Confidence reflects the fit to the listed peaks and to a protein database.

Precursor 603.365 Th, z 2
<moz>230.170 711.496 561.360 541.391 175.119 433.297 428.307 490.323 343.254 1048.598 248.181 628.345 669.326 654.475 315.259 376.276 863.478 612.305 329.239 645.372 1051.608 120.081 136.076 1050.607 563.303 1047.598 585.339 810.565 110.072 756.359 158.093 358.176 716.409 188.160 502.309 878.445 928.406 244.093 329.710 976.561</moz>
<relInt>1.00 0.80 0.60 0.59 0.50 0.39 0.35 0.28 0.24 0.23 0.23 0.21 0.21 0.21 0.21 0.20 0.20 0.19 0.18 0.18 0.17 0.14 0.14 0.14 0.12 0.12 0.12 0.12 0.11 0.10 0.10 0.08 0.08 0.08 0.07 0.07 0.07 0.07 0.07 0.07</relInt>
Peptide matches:
1. [TMT6plex]-LFAPPYLR	99%
Mods: a TMT 6/10/11-plex tag on the N-terminus; Elemental formula: C57[13C]4H93N12[15N]O12; Calculated mass: 1204.7171 Da; Intensity explained: 44%; Bonds covered: 4 of 7; Precursor neutral mass: 1204.715 Da; Residues whose order the peaks leave open: P4-L7
Peak identities: Imm-F at 120.081 | Imm-Y at 136.076 | y1-NH3 at 158.093 | y1 at 175.119 | tag ion at 230.170 | a1 at 315.259 | b1 at 343.254 | internal-PPY at 358.176 | b2 at 490.323 | b3 at 561.360 | y5-NH3 at 628.345 | y5 at 645.372 | y6 at 716.409 | y7 at 863.478

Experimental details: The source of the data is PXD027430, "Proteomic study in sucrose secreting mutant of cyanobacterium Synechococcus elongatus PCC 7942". In terms of species, the sample is from Synechococcus elongatus PCC 7942 = FACHB-805. Conditions of this sample: strain: PCC 7942. The enzyme used for digestion was trypsin. MS instrument: Q Exactive HF.